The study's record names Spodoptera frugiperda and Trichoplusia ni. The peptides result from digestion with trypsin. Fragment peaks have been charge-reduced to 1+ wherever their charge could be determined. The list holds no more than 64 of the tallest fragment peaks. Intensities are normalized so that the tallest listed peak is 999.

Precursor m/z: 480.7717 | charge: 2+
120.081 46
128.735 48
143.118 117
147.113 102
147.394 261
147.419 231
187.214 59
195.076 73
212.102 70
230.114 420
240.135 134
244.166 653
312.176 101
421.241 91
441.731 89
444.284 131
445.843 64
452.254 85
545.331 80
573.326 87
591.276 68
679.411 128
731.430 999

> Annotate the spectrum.
y1 (147.113), y2 (244.166), y4 (444.284), y5 (545.331), y7 (731.430), b2 (230.114), y8-H2O²⁺ (421.241), b2-H2O (212.102)

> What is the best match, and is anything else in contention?
TQSVTSLPK
Certainty: 99%

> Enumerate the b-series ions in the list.
b2.

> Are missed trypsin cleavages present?
None were missed.

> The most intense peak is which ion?
For m/z 731.430, the assignment is y7: the last 7 residues (SVTSLPK), charge 1+.

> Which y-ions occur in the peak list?
y1, y2, y4, y5 and y7.